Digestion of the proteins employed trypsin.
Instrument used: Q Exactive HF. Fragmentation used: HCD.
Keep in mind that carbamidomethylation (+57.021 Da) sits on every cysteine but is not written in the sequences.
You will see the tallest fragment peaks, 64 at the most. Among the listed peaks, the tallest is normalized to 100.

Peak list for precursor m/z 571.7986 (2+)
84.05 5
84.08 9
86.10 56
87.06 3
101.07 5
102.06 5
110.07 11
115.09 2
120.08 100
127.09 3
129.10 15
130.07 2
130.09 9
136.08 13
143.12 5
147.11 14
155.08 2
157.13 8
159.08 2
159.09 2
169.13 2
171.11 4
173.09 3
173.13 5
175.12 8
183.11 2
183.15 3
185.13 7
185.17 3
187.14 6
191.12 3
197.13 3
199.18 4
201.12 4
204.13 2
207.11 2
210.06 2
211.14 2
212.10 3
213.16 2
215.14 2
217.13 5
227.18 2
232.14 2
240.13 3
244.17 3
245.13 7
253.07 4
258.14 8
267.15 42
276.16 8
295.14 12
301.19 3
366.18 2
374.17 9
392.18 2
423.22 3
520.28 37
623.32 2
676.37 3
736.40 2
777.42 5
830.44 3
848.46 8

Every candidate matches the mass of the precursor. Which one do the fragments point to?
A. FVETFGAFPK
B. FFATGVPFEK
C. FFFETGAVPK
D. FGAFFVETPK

It's B: FFATGVPFEK. Matched fragment ions of the b and y series: 2 for A, 10 for B, 4 for C and 2 for D.

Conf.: 0.99
Marked peaks:
84.05  E-18 immonium
84.08  K-17 immonium
102.06  E immonium
120.08  F immonium
129.10  y1-18
130.09  y1-17
147.11  y1
155.08  internal AT-18
159.08  internal TG
169.13  internal VP-28
173.09  internal AT
197.13  internal VP
217.13  internal PF-28
245.13  internal PF
258.14  y2-18
267.15  a2
276.16  y2
295.14  b2
366.18  b3
374.17  internal PFE
423.22  y3
520.28  y4
623.32  b6
676.37  y6
777.42  y7
830.44  y8-18
848.46  y8